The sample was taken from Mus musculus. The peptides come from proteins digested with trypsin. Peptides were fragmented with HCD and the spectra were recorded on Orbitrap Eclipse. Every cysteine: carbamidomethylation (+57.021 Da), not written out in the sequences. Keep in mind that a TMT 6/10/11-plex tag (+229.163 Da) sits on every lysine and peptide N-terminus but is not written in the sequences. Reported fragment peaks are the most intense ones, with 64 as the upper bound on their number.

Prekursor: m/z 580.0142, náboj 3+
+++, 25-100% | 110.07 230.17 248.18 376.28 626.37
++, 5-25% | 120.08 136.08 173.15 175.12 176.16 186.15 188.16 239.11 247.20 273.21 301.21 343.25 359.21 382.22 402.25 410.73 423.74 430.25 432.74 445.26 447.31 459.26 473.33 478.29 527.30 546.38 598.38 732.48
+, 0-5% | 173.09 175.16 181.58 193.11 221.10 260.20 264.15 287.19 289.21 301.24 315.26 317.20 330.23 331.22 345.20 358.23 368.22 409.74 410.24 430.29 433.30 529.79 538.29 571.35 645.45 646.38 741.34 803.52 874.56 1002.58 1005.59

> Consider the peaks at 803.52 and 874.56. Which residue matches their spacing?
Gap of 71.04 observed, consistent with residue mass 71.04 for alanine (A).

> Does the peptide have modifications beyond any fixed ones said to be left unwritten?
The answer is no.

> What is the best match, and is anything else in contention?
AEPVHTAASVVAK (confident, 99%)

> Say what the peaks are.
110.07 = H immonium | 173.09 = int. TA | 221.10 = int. HT-H2O | 230.17 = whole tag | 239.11 = int. HT | 273.21 = a1 | 301.21 = b1 | 358.23 = y5-NH3(2+) | 376.28 = y1 | 382.22 = b5(2+) | 402.25 = a2 | 423.74 = b6-H2O(2+) | 430.25 = b2 | 430.29 = y2-NH3 | 432.74 = b6(2+) | 447.31 = y2 | 459.26 = b7-H2O(2+) | 527.30 = b3 | 538.29 = b9-H2O(2+) | 546.38 = y3 | 598.38 = a4 | 626.37 = b4 | 645.45 = y4 | 646.38 = y11-NH3(2+) | 732.48 = y5 | 803.52 = y6 | 874.56 = y7